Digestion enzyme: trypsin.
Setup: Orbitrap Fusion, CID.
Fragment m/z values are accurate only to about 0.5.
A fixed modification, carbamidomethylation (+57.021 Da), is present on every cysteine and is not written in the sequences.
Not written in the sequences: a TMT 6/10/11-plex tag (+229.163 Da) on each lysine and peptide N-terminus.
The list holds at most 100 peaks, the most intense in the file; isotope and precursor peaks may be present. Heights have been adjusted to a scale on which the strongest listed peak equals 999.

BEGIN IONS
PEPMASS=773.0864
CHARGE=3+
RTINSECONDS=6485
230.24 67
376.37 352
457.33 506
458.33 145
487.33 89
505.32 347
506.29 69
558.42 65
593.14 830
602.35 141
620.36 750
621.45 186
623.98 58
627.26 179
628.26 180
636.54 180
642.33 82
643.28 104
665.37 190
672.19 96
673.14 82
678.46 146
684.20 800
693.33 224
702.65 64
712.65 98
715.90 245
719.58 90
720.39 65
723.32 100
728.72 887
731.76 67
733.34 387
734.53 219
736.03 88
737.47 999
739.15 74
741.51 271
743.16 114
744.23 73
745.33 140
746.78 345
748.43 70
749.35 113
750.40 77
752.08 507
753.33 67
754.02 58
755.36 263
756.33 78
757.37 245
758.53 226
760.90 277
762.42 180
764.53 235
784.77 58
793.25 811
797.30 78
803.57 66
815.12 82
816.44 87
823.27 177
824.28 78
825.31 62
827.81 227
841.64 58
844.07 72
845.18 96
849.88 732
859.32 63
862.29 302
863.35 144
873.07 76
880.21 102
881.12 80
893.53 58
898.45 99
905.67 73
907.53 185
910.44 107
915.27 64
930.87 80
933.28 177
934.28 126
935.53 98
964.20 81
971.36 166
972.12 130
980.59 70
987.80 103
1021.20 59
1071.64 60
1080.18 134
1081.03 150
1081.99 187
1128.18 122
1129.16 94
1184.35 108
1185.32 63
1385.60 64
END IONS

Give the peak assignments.
376.37 → y1
505.32 → y2
620.36 → y3
733.34 → y4
862.29 → y5
933.28 → y6
930.87 → y14++
457.33 → b2
907.53 → b6
593.14 → b8++
636.54 → b9++
693.33 → b10++
728.72 → b11++
793.25 → b12++
849.88 → b13++
971.36 → b15++
487.33 → y2-H2O
602.35 → y3-H2O
558.42 → y8-H2O++
762.42 → b5-NH3
684.20 → b10-H2O++
719.58 → b11-H2O++
458.33 → b2 M+1
506.29 → y2 M+1
621.45 → y3 M+1
734.53 → y4 M+1
863.35 → y5 M+1
934.28 → y6 M+1

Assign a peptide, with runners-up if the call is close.
VQPPQQNYSLAELDEK
Reliability: 99%